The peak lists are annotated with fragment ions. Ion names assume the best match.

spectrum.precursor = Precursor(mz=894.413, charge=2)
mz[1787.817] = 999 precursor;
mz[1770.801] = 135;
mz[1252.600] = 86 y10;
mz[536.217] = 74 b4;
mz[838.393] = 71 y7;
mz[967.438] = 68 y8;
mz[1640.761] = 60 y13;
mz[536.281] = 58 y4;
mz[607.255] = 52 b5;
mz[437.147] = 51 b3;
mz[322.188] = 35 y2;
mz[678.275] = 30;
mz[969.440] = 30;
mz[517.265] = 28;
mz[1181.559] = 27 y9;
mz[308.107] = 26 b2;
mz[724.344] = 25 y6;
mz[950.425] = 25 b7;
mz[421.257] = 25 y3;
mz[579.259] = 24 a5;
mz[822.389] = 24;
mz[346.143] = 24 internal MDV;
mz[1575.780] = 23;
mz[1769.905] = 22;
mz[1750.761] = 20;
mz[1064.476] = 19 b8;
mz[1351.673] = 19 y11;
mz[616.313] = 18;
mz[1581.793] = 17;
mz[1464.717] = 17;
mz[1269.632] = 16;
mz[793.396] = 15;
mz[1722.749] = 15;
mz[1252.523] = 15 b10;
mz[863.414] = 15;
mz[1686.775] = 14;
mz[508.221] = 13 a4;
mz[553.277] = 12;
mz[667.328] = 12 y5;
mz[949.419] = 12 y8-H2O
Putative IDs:
1. FC(+57.02)EVAK(+86.04)ENGMDVFR - 0.90
Modified residues: carbamidomethylation on C2 and hydroxyisobutyrylation on K6
Backbone bonds with an ion: 12 of 13
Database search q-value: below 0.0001
Observed mass: 1786.811 Da
Stretches of unproven order: F13-R14

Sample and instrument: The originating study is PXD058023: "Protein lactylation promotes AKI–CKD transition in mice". The sample derives from Mus musculus. Conditions of this sample: material: kidney. Cleavage enzyme: trypsin. For these measurements the instrument was timsTOF Pro. Where isotope peaks gave a fragment's charge, it was converted to its singly charged m/z.